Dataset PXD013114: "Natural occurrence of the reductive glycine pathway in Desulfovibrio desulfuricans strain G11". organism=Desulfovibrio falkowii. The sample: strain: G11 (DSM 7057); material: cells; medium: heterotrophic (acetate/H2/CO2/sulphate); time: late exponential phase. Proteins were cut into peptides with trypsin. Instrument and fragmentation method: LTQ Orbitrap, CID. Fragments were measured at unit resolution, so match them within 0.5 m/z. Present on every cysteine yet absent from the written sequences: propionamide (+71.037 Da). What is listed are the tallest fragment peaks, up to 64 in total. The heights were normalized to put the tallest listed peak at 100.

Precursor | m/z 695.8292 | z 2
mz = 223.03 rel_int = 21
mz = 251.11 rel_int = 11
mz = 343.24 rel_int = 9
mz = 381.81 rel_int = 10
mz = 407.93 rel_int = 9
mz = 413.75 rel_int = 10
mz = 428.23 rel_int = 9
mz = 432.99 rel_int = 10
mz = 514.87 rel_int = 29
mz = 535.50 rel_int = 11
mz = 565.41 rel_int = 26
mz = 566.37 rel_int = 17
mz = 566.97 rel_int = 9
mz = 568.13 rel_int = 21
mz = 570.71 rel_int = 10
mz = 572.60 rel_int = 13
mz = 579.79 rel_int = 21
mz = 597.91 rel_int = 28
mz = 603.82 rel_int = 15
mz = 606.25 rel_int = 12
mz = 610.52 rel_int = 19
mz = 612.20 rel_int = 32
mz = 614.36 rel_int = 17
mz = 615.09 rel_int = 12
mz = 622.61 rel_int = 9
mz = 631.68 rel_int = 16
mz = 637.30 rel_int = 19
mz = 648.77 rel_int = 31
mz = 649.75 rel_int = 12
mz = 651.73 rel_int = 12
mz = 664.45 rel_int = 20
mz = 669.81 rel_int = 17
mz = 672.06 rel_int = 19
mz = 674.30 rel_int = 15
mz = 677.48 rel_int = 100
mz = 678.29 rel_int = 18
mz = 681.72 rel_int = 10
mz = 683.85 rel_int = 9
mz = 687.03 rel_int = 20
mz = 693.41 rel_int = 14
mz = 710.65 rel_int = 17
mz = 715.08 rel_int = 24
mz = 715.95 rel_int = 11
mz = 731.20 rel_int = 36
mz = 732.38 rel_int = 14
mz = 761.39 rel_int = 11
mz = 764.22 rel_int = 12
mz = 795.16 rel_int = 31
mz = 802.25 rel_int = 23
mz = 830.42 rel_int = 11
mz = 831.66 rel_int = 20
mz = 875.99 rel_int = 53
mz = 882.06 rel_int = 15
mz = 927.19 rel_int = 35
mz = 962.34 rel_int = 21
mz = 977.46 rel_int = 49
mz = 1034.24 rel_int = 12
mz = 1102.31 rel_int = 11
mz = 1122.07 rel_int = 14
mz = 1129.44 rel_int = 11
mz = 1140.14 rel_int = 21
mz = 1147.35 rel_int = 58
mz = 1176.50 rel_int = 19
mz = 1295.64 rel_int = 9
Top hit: SYYTDFAEGLPK
Chance of being right: 0.99
Also possible: none in contention
PTMs: none
Chemical formula: C65H91N13O21
Calculated monoisotopic mass: 1389.6452 Da
Precursor mass error: -1.0 ppm
Matched intensity: 24%
Bond coverage: 7 of 11
Observed mass: 1389.644 Da
Fragment matches:
223.03  a2
251.11  b2
514.87  b4
570.71  y10^2+
612.20  b5-H2O
614.36  y6
761.39  y7
875.99  y8
977.46  y9
1034.24  b9
1147.35  b10